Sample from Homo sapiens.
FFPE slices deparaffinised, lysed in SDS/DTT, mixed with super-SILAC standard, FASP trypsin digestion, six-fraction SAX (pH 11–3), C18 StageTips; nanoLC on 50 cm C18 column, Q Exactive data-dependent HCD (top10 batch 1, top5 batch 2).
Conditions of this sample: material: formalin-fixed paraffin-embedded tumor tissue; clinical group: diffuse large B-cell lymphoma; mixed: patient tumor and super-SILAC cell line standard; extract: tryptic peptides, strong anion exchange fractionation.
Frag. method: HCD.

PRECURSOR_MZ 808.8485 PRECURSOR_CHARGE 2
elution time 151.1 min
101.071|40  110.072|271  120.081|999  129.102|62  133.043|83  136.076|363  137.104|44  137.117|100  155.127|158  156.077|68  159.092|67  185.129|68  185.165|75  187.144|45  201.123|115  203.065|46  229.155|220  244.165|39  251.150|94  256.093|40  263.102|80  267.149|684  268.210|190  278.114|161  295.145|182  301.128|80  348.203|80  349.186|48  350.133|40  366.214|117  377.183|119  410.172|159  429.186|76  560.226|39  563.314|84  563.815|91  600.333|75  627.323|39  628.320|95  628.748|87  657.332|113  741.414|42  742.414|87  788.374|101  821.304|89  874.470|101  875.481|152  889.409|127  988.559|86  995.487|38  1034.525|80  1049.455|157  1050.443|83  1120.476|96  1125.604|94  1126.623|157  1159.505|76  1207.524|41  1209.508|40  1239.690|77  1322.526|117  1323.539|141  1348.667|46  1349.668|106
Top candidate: FFDSAC[Carbamidomethyl]TMGAYHPL
Certainty: firm
Could also be: nothing close
Mods: carbamidomethylation on C6
Calculated monoisotopic mass: 1615.6799 Da
Precursor error: +1.6 ppm
Protein match: Beta-galactoside alpha-2,6-sialyltransferase 1 (ST6GAL1, P15907)
Position in protein: 359-372
Precursor neutral mass: 1615.682 Da
Stretches of unproven order: G9-Y11, P13-L14
Matched peaks:
101.071|40(?)  110.072|271(immonium H)  120.081|999(immonium F)  129.102|62(?)  133.043|83(immonium C(cam))  136.076|363(immonium Y)  137.104|44(?)  137.117|100(?)  155.127|158(?)  156.077|68(?)  159.092|67(?)  185.129|68(?)  185.165|75(?)  187.144|45(?)  201.123|115(?)  203.065|46(internal DS)  229.155|220(y2)  244.165|39(?)  251.150|94(?)  256.093|40(?)  263.102|80(internal FD)  267.149|684(a2)  268.210|190(?)  278.114|161(?)  295.145|182(b2)  301.128|80(internal YH)  348.203|80(y3-H2O)  349.186|48(?)  350.133|40(internal FDS)  366.214|117(y3)  377.183|119(?)  410.172|159(b3)  429.186|76(internal GAYH)  560.226|39(?)  563.314|84(?)  563.815|91(?)  600.333|75(?)  627.323|39(?)  628.320|95(?)  628.748|87(?)  657.332|113(y6)  741.414|42(?)  742.414|87(?)  788.374|101(y7)  821.304|89(?)  874.470|101(?)  875.481|152(?)  889.409|127(y8)  988.559|86(?)  995.487|38(?)  1034.525|80(?)  1049.455|157(y9)  1050.443|83(?)  1120.476|96(y10)  1125.604|94(?)  1126.623|157(?)  1159.505|76(?)  1207.524|41(y11)  1209.508|40(?)  1239.690|77(?)  1322.526|117(y12)  1323.539|141(y12 M+1)  1348.667|46(?)  1349.668|106(?)